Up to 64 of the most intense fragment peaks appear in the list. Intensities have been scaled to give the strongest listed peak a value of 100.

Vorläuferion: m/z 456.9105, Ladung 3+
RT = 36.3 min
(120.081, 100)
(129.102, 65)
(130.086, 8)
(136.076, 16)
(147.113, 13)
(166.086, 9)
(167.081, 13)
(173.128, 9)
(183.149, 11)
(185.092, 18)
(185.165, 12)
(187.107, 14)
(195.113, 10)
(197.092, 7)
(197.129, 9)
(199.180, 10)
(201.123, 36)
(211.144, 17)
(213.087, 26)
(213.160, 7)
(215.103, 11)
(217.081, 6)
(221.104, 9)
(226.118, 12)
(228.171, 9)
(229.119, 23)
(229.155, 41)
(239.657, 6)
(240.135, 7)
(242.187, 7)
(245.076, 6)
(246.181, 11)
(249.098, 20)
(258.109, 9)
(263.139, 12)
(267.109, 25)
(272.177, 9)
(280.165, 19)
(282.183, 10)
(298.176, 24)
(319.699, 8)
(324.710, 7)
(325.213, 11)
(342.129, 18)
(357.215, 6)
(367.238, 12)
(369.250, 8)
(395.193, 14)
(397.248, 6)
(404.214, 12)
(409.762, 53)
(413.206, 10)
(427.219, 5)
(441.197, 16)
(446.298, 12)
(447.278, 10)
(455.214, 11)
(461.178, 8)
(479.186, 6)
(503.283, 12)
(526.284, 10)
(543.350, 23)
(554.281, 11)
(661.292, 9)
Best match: EHPDLSFPSLVK
Match probability: 0.99
Formula: C63H97N15O19 | Calculated mass: 1367.7085 Da | Share of listed intensity explained: 43% | Bonds covered: 7 of 11
Peak assignments:
147.11,y1
246.18,y2
446.30,y4
543.35,y5
272.18,y5²⁺
503.28,y9²⁺
267.11,b2
479.19,b4
129.10,y1-H2O
130.09,y1-NH3
228.17,y2-H2O
229.16,y2-NH3
249.10,b2-H2O
461.18,b4-H2O
661.29,b6-H2O
280.17,int. PSL-H2O
298.18,int. PSL
413.21,int. PDLS
120.08,imm. F

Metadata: Conditions of this sample: organism: Alternaria alternata; material: resting conidia. Cleaved with trypsin. Instrument: Q Exactive.